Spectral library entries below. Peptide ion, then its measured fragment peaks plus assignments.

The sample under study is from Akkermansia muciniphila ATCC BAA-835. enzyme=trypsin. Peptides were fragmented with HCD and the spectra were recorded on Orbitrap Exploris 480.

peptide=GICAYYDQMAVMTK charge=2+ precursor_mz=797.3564
Masse 101.071 Int. 8 imm Q
Masse 104.053 Int. 7 imm M
Masse 110.071 Int. 25
Masse 120.080 Int. 21
Masse 129.102 Int. 63 y1-H2O
Masse 130.087 Int. 8 y1-NH3
Masse 136.075 Int. 62 imm Y
Masse 143.118 Int. 85 a2
Masse 147.113 Int. 21 y1
Masse 157.133 Int. 9
Masse 159.092 Int. 8
Masse 171.113 Int. 48 b2
Masse 175.119 Int. 22
Masse 183.149 Int. 8
Masse 185.129 Int. 9
Masse 197.128 Int. 7
Masse 207.111 Int. 8
Masse 240.133 Int. 9
Masse 248.160 Int. 19 y2
Masse 261.160 Int. 7
Masse 274.122 Int. 65 b3
Masse 299.137 Int. 9
Masse 311.170 Int. 13
Masse 317.164 Int. 12 a4
Masse 338.116 Int. 10 int. CAY
Masse 345.159 Int. 44 b4
Masse 379.201 Int. 45 y3
Masse 392.163 Int. 9
Masse 395.137 Int. 21
Masse 436.739 Int. 9
Masse 446.172 Int. 13 int. DQMA
Masse 463.200 Int. 15
Masse 478.270 Int. 28 y4
Masse 480.227 Int. 16 a5
Masse 508.219 Int. 12 b5
Masse 545.232 Int. 10
Masse 549.307 Int. 26 y5
Masse 588.326 Int. 10
Masse 588.661 Int. 8
Masse 590.309 Int. 8
Masse 609.234 Int. 9
Masse 662.332 Int. 13 y6-H2O
Masse 680.348 Int. 20 y6
Masse 708.285 Int. 8
Masse 775.414 Int. 8
Masse 788.446 Int. 25
Masse 788.936 Int. 12
Masse 791.092 Int. 7
Masse 791.396 Int. 16
Masse 808.406 Int. 25 y7
Masse 871.364 Int. 7
Masse 872.476 Int. 12
Masse 923.433 Int. 67 y8
Masse 931.471 Int. 11
Masse 974.809 Int. 10
Masse 980.515 Int. 13
Masse 1044.568 Int. 8
Masse 1045.584 Int. 7
Masse 1084.635 Int. 12
Masse 1086.494 Int. 100 y9
Masse 1249.560 Int. 48 y10
Masse 1320.596 Int. 16 y11
Masse 1423.607 Int. 25 y12
Masse 1424.591 Int. 9
ID confidence: 99%

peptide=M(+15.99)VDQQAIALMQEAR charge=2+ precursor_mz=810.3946
Masse 101.071 Int. 5 imm Q
Masse 110.071 Int. 6
Masse 120.081 Int. 5
Masse 129.102 Int. 19
Masse 136.076 Int. 6
Masse 147.113 Int. 6
Masse 155.118 Int. 12
Masse 172.072 Int. 16
Masse 175.119 Int. 10 y1
Masse 219.116 Int. 56 a2
Masse 226.153 Int. 8
Masse 244.095 Int. 6 int. DQ
Masse 244.165 Int. 46
Masse 246.156 Int. 11 y2
Masse 247.111 Int. 24 b2
Masse 285.156 Int. 13
Masse 298.139 Int. 6 b3-CH4SO
Masse 362.138 Int. 23 b3
Masse 368.193 Int. 8
Masse 372.152 Int. 6 int. DQQ
Masse 375.199 Int. 8 y3
Masse 379.163 Int. 9
Masse 386.204 Int. 6
Masse 426.194 Int. 5
Masse 443.187 Int. 7 int. DQQA
Masse 490.196 Int. 14 b4
Masse 503.258 Int. 17 y4
Masse 507.223 Int. 8
Masse 601.226 Int. 5 b5-NH3
Masse 618.251 Int. 12 b5
Masse 625.291 Int. 5 b6-CH4SO
Masse 634.298 Int. 34 y5
Masse 655.341 Int. 7
Masse 668.356 Int. 7
Masse 689.292 Int. 15 b6
Masse 747.382 Int. 37 y6
Masse 750.455 Int. 6
Masse 753.893 Int. 6
Masse 754.396 Int. 10
Masse 801.411 Int. 9
Masse 801.918 Int. 12
Masse 802.389 Int. 8
Masse 818.419 Int. 100 y7
Masse 924.528 Int. 8
Masse 931.503 Int. 66 y8
Masse 965.522 Int. 7
Masse 991.503 Int. 5
Masse 1002.541 Int. 82 y9
Masse 1071.593 Int. 15
Masse 1092.550 Int. 6
Masse 1113.573 Int. 8 y10-NH3
Masse 1130.597 Int. 44 y10
Masse 1204.640 Int. 6
Masse 1205.639 Int. 13
Masse 1234.659 Int. 16
Masse 1241.628 Int. 9 y11-NH3
Masse 1258.657 Int. 23 y11
Masse 1335.706 Int. 23
Masse 1348.702 Int. 11
Masse 1356.658 Int. 7 y12-NH3
Masse 1360.705 Int. 5
Masse 1373.684 Int. 44 y12
Masse 1376.697 Int. 42
Masse 1482.744 Int. 5
ID confidence: 99%

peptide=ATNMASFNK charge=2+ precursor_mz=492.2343
Masse 100.076 Int. 11
Masse 101.108 Int. 5 imm K
Masse 102.055 Int. 3
Masse 110.060 Int. 3
Masse 127.086 Int. 5
Masse 129.102 Int. 59 y1-H2O
Masse 130.086 Int. 6 y1-NH3
Masse 136.076 Int. 4
Masse 145.097 Int. 18 a2
Masse 147.113 Int. 10 y1
Masse 155.082 Int. 6 b2-H2O
Masse 170.093 Int. 3
Masse 173.092 Int. 14 b2
Masse 173.129 Int. 3
Masse 175.119 Int. 7
Masse 185.129 Int. 4
Masse 216.098 Int. 5
Masse 218.095 Int. 4
Masse 226.121 Int. 3
Masse 230.151 Int. 4
Masse 237.124 Int. 7
Masse 244.094 Int. 4
Masse 244.128 Int. 3 y2-NH3
Masse 246.091 Int. 4
Masse 248.161 Int. 6
Masse 261.155 Int. 11 y2
Masse 265.119 Int. 5
Masse 269.126 Int. 6 b3-H2O
Masse 287.134 Int. 9 b3
Masse 312.168 Int. 4
Masse 329.192 Int. 5
Masse 355.734 Int. 3
Masse 356.234 Int. 5
Masse 357.180 Int. 4
Masse 364.244 Int. 3
Masse 385.729 Int. 3
Masse 389.166 Int. 3
Masse 408.223 Int. 9 y3
Masse 476.786 Int. 21
Masse 485.954 Int. 7
Masse 486.281 Int. 14
Masse 486.603 Int. 10
Masse 486.938 Int. 3
Masse 495.256 Int. 23 y4
Masse 539.330 Int. 14
Masse 541.311 Int. 15
Masse 566.293 Int. 33 y5
Masse 604.328 Int. 9
Masse 622.841 Int. 63
Masse 651.354 Int. 6
Masse 664.365 Int. 10
Masse 672.900 Int. 4
Masse 673.365 Int. 100
Masse 678.352 Int. 13
Masse 697.334 Int. 20 y6
Masse 707.327 Int. 4
Masse 717.416 Int. 4
Masse 718.419 Int. 6
Masse 735.419 Int. 9
Masse 784.526 Int. 3
Masse 794.348 Int. 8 y7-NH3
Masse 811.377 Int. 29 y7
Masse 923.392 Int. 4
Masse 935.537 Int. 5
ID confidence: 99%